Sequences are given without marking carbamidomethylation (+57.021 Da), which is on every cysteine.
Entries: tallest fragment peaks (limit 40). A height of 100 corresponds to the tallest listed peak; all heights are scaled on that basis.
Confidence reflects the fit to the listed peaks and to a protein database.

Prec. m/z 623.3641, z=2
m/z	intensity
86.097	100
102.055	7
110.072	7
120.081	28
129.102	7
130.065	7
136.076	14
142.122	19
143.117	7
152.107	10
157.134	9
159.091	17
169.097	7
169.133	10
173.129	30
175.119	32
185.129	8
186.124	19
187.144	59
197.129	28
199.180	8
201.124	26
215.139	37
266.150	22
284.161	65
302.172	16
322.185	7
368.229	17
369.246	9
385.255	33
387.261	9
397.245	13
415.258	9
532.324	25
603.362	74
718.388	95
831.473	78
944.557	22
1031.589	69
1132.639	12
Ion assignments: 175.119 is y1 +R; 385.255 is y3 +PL; 532.324 is y4 +F; 603.362 is y5 +A; 718.388 is y6 +D; 831.473 is y7 +L; 944.557 is y8 +L; 1031.589 is y9 +S; 1132.639 is y10 +T; 215.139 is b2 +LT; 302.172 is b3 +S; 415.258 is b4 +L; 368.229 is y3-NH3; 197.129 is b2-H2O; 284.161 is b3-H2O; 397.245 is b4-H2O; 187.144 is a2; 387.261 is a4; 173.129 is SL-CO internal; 201.124 is SL internal; 86.097 is Imm-L/I; 120.081 is Imm-F
Call: LTSLLDAFPLR (prob. 99%)
Elemental formula: C58H96N14O16
Monoisotopic mass: 1244.7129 Da
Mass error: +0.6 ppm
Cleavages seen: 9 of 10
Measured neutral mass: 1244.714 Da
Residues the ladder does not order: P9-L10

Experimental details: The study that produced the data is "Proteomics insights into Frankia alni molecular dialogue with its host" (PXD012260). Species: Frankia alni ACN14a. Recorded for this sample: strain: ACN14a. Proteins were cut into peptides with trypsin. Tandem mass spectra were obtained on Q Exactive.